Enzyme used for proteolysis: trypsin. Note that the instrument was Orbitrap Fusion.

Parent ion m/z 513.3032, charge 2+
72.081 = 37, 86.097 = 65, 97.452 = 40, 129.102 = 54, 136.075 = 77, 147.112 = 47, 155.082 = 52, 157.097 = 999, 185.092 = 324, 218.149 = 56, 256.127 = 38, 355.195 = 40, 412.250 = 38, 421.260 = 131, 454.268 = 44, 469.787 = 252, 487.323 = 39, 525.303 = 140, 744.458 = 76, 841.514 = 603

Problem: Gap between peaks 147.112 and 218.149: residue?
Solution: A residue mass of 71.037, that of alanine (A), matches the observed gap of 71.037.

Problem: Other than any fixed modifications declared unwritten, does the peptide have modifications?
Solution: None to report.

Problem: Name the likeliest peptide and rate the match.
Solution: SPPGTVVAVAK
Reliability: secure, 99%
Next best: none in contention

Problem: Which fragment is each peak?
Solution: 147.112 y1 +K, 218.149 y2 +A, 487.323 y5 +VAV, 744.458 y8 +GTV, 841.514 y9 +P, 421.260 y9^2, 469.787 y10^2 +P, 185.092 b2 +SP, 129.102 y1-H2O, 412.250 y9-H2O^2, 157.097 a2, 155.082 internal-PG, 256.127 internal-PGT, 355.195 internal-PGTV, 454.268 internal-PGTVV, 525.303 internal-PGTVVA, 72.081 imm. V

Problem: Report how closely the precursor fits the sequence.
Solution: Theory gives m/z 513.3031; the error is then +0.1 ppm.

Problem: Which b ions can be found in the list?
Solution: b2.